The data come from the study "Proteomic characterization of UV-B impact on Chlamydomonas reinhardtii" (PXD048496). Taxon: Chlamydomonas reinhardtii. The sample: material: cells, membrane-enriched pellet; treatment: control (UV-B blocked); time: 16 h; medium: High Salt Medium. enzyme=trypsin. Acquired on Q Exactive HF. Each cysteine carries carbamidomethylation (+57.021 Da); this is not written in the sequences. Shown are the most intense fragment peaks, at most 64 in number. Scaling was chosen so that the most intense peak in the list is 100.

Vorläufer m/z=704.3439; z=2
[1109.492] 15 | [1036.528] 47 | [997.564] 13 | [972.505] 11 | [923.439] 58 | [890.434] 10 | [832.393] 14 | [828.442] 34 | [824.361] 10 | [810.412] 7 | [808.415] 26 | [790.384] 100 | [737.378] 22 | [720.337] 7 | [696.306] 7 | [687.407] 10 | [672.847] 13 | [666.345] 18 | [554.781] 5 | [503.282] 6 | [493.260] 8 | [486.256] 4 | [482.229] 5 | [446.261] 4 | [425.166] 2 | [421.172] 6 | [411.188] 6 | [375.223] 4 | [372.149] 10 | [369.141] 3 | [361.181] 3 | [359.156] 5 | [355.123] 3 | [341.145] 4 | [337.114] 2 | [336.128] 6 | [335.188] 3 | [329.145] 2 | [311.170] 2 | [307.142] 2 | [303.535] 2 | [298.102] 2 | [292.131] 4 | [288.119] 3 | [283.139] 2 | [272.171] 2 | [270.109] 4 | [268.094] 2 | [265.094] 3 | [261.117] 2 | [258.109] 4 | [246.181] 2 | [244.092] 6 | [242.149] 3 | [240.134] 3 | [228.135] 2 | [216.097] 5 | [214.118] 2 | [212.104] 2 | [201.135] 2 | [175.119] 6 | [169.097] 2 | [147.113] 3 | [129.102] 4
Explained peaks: 147.113 y_1, 246.181 y_2, 375.223 y_3, 503.282 y_4, 666.345 y_5, 737.378 y_6, 808.415 y_7, 923.439 y_8, 1036.528 y_9, 244.092 b_2, 372.149 b_3, 129.102 y_1-H2O, 486.256 y_4-NH3, 355.123 b_3-NH3, 216.097 a_2, 258.109 internal DAA, 421.172 internal YQE
Ranked matches:
- NEQLDAAYQEVK 99%
Mods: none; Molecular formula: C60H94N16O23; Theoretical neutral mass: 1406.6678 Da; Mass error: +3.9 ppm; Backbone bonds with an ion: 10 of 11; Source protein: YdbS-like PH domain-containing protein (CHLRE_08g358540v5, A0A2K3DG80); Organism: Chlamydomonas reinhardtii; Observed mass: 1406.673 Da; Order taken from the database: N1-E2